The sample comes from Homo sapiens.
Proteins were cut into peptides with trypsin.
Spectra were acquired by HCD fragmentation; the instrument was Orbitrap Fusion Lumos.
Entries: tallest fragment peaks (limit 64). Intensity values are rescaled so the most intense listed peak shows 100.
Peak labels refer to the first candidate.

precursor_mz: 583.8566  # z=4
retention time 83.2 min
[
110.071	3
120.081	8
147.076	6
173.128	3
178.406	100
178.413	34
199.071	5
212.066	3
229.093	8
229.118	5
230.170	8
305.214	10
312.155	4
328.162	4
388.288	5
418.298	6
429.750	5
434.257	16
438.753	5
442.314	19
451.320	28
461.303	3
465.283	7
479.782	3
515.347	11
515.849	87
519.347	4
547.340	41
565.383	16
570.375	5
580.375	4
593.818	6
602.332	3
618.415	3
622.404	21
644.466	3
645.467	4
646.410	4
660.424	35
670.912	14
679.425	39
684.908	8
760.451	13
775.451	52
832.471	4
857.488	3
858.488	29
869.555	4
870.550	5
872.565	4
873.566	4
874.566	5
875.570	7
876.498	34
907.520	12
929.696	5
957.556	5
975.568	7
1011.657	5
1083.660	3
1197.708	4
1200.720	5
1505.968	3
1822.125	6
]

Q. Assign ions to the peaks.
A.
ion	m/z
y1	451.32
y2^2	442.31
y3^2	515.85
y4^2	565.38
y5^2	622.40
y6^2	679.43
b1	434.26
b2	547.34
b3	660.42
b4	775.45
b5	876.50
b6	975.57
y6-NH3^2	670.91
b5-H2O	858.49
b6-H2O	957.56
a2	519.35
internal NN	229.09
internal LD	229.12
internal VNN	328.16
internal FK(+304.21)	580.38
imm(F)	120.08
whole tag	305.21

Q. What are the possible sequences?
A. (+304.21)-ELLDTVNNVFK(+304.21)K(+304.21)
Reliability: 99%

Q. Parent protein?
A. Programmed cell death protein 10 (PDCD10, Q9BUL8), residues 140 to 151.

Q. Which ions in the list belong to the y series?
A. y1, y2, y3, y4, y5 and y6.

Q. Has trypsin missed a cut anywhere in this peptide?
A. The missed-cleavage count is 1, with no cut after K11.

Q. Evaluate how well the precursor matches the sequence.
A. The calculated m/z equals 583.8569; accordingly, the error equals -0.5 ppm.